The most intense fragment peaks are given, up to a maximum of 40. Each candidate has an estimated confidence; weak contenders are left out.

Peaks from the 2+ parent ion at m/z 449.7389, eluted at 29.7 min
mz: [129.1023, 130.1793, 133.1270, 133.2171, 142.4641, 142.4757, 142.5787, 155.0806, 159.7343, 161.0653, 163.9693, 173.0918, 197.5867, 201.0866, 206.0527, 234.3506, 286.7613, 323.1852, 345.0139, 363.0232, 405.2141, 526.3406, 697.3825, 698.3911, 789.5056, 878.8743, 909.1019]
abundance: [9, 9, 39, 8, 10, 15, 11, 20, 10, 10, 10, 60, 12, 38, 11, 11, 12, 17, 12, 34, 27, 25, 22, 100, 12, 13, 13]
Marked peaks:
- 323.1852: y_3
- 526.3406: y_5
- 698.3911: y_7
- 201.0866: b_2
- 133.1270: y_1-H2O
- 405.2141: y_8-H2O^2+
- 173.0918: a_2
Rank 1: AEGDAK[+4.0251]GDK[+4.0251] [about even]
Neutral mass: 897.463 Da

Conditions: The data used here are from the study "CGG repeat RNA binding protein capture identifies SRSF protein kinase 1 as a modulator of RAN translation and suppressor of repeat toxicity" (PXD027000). Sample source (organism): Homo sapiens. Proteins were proteolysed with trypsin. The instrument in this experiment was Orbitrap Fusion; ions were fragmented by HCD.